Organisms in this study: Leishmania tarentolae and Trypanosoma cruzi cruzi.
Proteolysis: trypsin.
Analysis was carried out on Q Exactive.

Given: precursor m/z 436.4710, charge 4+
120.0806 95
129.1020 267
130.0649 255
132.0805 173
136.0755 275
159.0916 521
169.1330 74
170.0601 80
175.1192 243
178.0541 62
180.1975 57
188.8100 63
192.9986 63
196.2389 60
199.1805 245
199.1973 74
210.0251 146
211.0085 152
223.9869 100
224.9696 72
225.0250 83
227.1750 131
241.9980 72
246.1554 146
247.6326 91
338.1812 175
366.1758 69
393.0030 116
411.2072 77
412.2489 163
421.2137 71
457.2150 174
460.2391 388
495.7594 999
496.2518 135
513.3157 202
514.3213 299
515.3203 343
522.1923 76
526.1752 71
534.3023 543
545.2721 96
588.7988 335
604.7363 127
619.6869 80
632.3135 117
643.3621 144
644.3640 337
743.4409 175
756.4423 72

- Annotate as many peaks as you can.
  Y immonium 136.0755, b3++ 159.0916, y1 175.1192, y2 338.1812, internal-ANRD 457.2150, y7++ 460.2391, y8++ 495.7594, y4 534.3023, y9++ 588.7988, y10++ 632.3135

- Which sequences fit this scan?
  SKTYSWANRDPVYR
Probability correct: 99%
Other possibilities: none found

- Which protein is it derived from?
  Putative ribosomal protein L2 (C3747_31g178, A0A2V2X2X6, Trypanosoma cruzi), residues 417 to 430 (other genes whose proteins hold it: 2).

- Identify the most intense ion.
  m/z 495.7594 corresponds to y8++, i.e. the last 8 residues (ANRDPVYR), charge 2+.

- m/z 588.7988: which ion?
  The ion at m/z 588.7988 is y9++, corresponding to the last 9 residues (WANRDPVYR), charge 2+.